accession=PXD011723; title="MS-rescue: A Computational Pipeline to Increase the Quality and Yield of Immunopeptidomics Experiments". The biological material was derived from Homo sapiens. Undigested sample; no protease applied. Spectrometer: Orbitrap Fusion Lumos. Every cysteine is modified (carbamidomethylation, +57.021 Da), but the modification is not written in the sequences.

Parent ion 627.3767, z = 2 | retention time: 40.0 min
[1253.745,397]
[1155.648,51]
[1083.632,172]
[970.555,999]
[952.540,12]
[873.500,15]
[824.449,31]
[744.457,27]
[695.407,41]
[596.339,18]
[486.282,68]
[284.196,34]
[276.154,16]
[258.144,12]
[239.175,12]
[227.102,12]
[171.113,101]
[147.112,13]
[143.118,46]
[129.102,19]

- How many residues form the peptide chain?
  Its length is 11 residues.

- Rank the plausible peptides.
  AVIPEKQLVEK
Confidence: 0.99

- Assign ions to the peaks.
  129.102 is y1-H2O; 143.118 is a2; 147.112 is y1; 171.113 is b2; 227.102 is internal PE; 258.144 is y2-H2O; 276.154 is y2; 284.196 is b3; 596.339 is internal PEKQL; 695.407 is internal PEKQLV; 744.457 is y6; 873.500 is y7; 952.540 is y8-H2O; 970.555 is y8; 1083.632 is y9; 1253.745 is prec

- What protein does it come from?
  Zinc finger protein 292 (ZNF292, O60281), residues 2037 to 2047.

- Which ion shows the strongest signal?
  The peak at m/z 970.555 is the ion y8, which here means the last 8 residues (PEKQLVEK), charge 1+.

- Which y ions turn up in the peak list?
  y1, y2, y6, y7, y8 and y9.

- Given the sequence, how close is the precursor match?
  Using the theoretical m/z of 627.3768, one obtains an error of -0.2 ppm.